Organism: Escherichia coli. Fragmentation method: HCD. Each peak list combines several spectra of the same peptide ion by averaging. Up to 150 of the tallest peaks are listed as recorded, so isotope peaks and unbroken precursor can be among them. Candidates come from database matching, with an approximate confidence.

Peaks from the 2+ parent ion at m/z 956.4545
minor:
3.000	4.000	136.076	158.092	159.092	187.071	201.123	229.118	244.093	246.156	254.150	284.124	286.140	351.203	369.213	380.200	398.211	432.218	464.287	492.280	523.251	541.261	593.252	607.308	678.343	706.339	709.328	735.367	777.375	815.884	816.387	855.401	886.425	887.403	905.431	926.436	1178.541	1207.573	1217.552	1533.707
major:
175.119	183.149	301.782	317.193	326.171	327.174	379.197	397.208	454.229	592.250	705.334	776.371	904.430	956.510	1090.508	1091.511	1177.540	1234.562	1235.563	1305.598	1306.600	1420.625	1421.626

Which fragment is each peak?
y1 +R 175.119, y2 +A 246.156, y3 +A 317.193, y4 +D 432.218, y5 +C(+57.02) 592.250, y6 +I 705.334, y7 +A 776.371, y8 +Q 904.430, y9 +W 1090.508, y10 +S 1177.540, y11 +G 1234.562, y12 +A 1305.598, y13 +D 1420.625, y14 +L 1533.707, y15^2 +P 815.884, b4 379.197, b5 +L 492.280, b6 +D 607.308, b7 +A 678.343, b8 +G 735.367, b12 1207.573, y1-17 158.092, y8-18 886.425, y8-17 887.403, a3 254.150, a4 351.203, a5 464.287, internal DA 187.071, internal LD-28 201.123, internal LD 229.118, internal DAG 244.093, internal PLD 326.171, internal PLDA 397.208, internal PLDAG 454.229, internal PLDAGS 541.261, imm W 159.092, internal PLD M+1 327.174, b4 M+1 380.200, internal PLDA M+1 398.211, y5 M+1 593.252, y6 M+1 706.339, y7 M+1 777.375, y15^2 M+1 816.387, y8 M+1 905.431, y9 M+1 1091.511, y10 M+1 1178.541, y11 M+1 1235.563, y12 M+1 1306.600, y13 M+1 1421.626

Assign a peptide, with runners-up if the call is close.
Q(-17.03)GIPLDAGSWQAIC(+57.02)DAAR
ID confidence: very strong, 99%

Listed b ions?
b4, b5, b6, b7, b8 and b12.

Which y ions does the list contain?
y1, y2, y3, y4, y5, y6, y7, y8, y9, y10, y11, y12, y13, y14 and y15.

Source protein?
Hydroxycarboxylate dehydrogenase B (hcxB, P30178), residues 326 to 343.

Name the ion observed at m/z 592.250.
mz=592.250; ion=y5; description=the last 5 residues (CDAAR), charge 1+